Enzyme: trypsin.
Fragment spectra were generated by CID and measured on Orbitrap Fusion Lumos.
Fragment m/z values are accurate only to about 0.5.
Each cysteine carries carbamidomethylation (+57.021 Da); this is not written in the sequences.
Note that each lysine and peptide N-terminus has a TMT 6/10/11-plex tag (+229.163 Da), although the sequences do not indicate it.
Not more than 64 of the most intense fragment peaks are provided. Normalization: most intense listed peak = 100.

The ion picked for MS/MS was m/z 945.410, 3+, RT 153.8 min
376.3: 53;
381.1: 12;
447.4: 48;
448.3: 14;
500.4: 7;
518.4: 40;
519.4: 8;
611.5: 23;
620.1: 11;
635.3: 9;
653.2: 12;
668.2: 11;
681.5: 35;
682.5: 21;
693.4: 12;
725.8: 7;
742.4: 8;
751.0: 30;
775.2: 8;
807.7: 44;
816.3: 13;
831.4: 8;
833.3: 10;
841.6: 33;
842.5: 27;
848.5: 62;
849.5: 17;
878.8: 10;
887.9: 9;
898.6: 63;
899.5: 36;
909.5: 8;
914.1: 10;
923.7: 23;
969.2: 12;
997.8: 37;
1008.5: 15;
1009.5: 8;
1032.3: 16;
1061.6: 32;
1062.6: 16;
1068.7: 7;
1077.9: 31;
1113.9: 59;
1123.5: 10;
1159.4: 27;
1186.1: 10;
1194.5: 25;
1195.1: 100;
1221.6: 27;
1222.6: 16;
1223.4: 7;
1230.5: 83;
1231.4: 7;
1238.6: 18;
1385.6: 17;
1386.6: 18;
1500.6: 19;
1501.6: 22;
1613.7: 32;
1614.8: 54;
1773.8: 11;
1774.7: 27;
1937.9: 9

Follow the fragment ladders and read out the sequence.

A neutral mass of 2833.208 Da follows from the precursor at m/z 945.410 with charge 3+.

Reading the y ions from the C-terminus, with water plus a proton (19.018) as the start:
y1 376.3: +357.3 = K(+229.16)
y2 447.4: +71.1 = A
y3 518.4: +71.0 = A
y4 681.5: +163.1 = Y
y5 841.6: +160.1 = C(+57.02)
y6 898.6: +57.0 = G
y7 1061.6: +163.0 = Y
y8 1221.6: +160.0 = C(+57.02)
End of the y ladder to MH+: 1612.6 = an open gap

Series: b; read from: N-terminus; start: a proton (1.007):
b? 635.3: +634.3 = an open gap
b? 848.5: +213.2 = a mass that would fit G + R, or N + V
b? 1008.5: +160.0 = C(+57.02)
b? 1123.5: +115.0 = D
b? 1238.6: +115.1 = D
b? 1385.6: +147.0 = F
b? 1500.6: +115.0 = D
b? 1613.7: +113.1 = L/I
b? 1773.8: +160.1 = C(+57.02)

Together the steps give <634.3><213.2>CDDFDLCYGCYAAK, with each open stretch written as its mass. Any L could be I.

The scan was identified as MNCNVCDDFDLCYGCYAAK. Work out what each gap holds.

Gap 634.3 -> [+229.1629]-MNC[+57.0215] (634.277)
Gap 213.2 -> NV (213.111)
Calculated mass 2833.204 Da; observed 2833.208 Da.

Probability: 99%
Annotated peaks:
- 376.3: y1
- 447.4: y2
- 518.4: y3
- 681.5: y4
- 841.6: y5
- 898.6: y6
- 1061.6: y7
- 1221.6: y8
- 611.5: y8++
- 668.2: y9++
- 725.8: y10++
- 914.1: y13++
- 635.3: b3
- 848.5: b5
- 1008.5: b6
- 1123.5: b7
- 1238.6: b8
- 1385.6: b9
- 693.4: b9++
- 1500.6: b10
- 751.0: b10++
- 1613.7: b11
- 807.7: b11++
- 1773.8: b12
- 969.2: b13++
- 997.8: b14++
- 1077.9: b15++
- 1159.4: b16++
- 1194.5: b17++
- 1230.5: b18++
- 500.4: y3-H2O
- 831.4: b5-NH3
- 1068.7: b15-H2O++
- 448.3: y2 isotope
- 519.4: y3 isotope
- 849.5: b5 isotope
- 899.5: y6 isotope
- 1009.5: b6 isotope
- 1062.6: y7 isotope
- 1222.6: y8 isotope
- 1386.6: b9 isotope